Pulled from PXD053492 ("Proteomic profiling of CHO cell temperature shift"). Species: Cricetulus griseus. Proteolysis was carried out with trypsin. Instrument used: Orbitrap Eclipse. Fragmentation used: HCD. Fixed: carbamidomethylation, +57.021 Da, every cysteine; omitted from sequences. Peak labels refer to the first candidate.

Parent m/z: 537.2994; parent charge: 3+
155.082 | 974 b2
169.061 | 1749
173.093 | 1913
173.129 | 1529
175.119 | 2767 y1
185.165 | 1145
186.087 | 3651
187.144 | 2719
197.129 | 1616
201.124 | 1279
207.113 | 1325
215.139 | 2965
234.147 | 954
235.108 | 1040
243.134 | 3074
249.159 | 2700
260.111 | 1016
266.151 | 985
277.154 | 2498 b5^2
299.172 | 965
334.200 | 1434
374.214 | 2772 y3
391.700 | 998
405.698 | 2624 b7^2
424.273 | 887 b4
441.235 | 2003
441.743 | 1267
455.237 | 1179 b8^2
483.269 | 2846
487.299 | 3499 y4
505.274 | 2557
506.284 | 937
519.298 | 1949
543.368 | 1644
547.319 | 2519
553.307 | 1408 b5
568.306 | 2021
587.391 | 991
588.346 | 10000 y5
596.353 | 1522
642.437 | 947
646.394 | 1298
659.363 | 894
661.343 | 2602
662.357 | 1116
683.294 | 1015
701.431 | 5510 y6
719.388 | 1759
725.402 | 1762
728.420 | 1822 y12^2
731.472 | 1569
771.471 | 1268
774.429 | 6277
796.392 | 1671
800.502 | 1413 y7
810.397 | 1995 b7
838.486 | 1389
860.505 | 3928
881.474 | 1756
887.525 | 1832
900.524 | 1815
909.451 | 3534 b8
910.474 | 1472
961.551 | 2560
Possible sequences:
1) GPLREPCVLTLAQR [0.99]
Mods: only the fixed ones
Theoretical neutral mass: 1608.8770 Da
Mass error: -0.4 ppm
Matched intensity: 32%
Bond coverage: 9 of 13
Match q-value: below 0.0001